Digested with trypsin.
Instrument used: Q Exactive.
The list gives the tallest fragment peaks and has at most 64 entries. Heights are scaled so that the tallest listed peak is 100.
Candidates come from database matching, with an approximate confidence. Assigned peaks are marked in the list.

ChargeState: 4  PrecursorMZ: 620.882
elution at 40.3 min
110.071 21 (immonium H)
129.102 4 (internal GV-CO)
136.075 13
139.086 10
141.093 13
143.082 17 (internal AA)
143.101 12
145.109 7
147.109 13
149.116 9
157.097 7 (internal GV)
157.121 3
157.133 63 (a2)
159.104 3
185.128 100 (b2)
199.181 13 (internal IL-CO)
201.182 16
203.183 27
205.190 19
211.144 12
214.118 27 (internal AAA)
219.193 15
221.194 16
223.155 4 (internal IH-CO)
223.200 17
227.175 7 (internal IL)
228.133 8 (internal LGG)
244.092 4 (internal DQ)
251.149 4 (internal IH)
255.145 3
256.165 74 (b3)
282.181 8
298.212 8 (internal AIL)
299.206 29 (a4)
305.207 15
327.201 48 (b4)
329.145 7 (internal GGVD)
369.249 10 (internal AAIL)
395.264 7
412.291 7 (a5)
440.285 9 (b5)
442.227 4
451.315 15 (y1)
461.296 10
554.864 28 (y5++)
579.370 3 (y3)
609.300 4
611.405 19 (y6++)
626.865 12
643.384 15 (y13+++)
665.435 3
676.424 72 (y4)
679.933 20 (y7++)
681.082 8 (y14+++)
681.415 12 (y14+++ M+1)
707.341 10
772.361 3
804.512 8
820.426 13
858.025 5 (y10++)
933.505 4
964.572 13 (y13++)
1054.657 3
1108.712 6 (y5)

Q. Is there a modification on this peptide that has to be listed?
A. Yes, this peptide carries an iTRAQ 8-plex tag on K15 and an iTRAQ 8-plex tag on K19.

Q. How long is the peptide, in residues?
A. 19 amino acid residues.

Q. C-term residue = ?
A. Lysine (K).

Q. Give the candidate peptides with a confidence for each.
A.
#1 LAAAILGGVDQIHIK(itraq8)PGAK(itraq8) - near certain

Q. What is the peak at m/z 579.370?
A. The peak at m/z 579.370 is y3: the last 3 residues (GAK), charge 1+.